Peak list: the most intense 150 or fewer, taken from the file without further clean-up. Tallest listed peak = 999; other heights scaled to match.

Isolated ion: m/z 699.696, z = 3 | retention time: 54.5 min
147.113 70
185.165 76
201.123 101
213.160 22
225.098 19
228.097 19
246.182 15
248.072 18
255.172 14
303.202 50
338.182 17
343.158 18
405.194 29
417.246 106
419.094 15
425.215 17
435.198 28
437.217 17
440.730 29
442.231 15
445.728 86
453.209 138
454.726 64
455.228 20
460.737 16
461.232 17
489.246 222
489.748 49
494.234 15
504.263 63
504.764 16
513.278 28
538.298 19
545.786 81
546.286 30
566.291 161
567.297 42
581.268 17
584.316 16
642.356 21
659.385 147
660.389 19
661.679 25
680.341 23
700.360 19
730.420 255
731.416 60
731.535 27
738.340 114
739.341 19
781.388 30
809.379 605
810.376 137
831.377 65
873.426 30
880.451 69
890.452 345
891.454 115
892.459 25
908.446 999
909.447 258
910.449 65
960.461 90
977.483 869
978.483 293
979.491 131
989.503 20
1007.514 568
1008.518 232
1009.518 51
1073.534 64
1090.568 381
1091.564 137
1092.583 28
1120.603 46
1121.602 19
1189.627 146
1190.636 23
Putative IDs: {"DLSHIGDAVVISC(cam)AK(gg)NGVK": "high, 99%"}
Elemental formula: C88H149N27O30S; Calculated mass: 2096.0684 Da; Explained intensity: 95%; Bond coverage: 14 of 18; Protein: Proliferating cell nuclear antigen (Pcna, P17918); Location: 150-168; Species: Mus musculus; Neutral mass: 2096.066 Da
Assigned peaks: y1 = 147.113; y2 = 246.182; y3 = 303.202; y4 = 417.246; y5 = 659.385; y6 = 730.420; y7 = 890.452; y7^2 = 445.728; y8 = 977.483; y8^2 = 489.246; y9 = 1090.568; y9^2 = 545.786; y10 = 1189.627; b4 = 453.209; b5 = 566.291; b7 = 738.340; b8 = 809.379; b8^2 = 405.194; b9 = 908.446; b9^2 = 454.726; b10 = 1007.514; b10^2 = 504.263; b11 = 1120.603; y5-NH3 = 642.356; y7-NH3 = 873.426; y7-NH3^2 = 437.217; y8-NH3 = 960.461; y9-NH3 = 1073.534; b4-H2O = 435.198; b10-H2O = 989.503; a2 = 201.123; a4 = 425.215; a5 = 538.298; a8 = 781.388; a9 = 880.451; int VI-CO = 185.165; int VI = 213.160; int SH = 225.098; int SC(cam) = 248.072; int LSH = 338.182; int GDAV = 343.158; int K(gg)NGV = 513.278; b9^2 13C = 455.228; y8^2 13C = 489.748; b10^2 13C = 504.764; y9^2 13C = 546.286; b5 13C = 567.297; y5 13C = 660.389; b7 13C = 739.341; b8 13C = 810.376; y7 13C = 891.454; y7 13C2 = 892.459; b9 13C = 909.447; b9 13C2 = 910.449; y8 13C = 978.483; y8 13C2 = 979.491; b10 13C = 1008.518; b10 13C2 = 1009.518; y9 13C = 1091.564; b11 13C = 1121.602; y10 13C = 1190.636

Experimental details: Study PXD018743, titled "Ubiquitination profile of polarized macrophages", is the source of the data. Biological source: Mus musculus. Recorded for this sample: material: macrophages; treatment: lipopolysaccharide; extract: K-ε-GG ubiquitin remnant peptide enrichment. The proteins had been digested by trypsin. The measurements used Q Exactive as the mass spectrometer and HCD for fragmentation.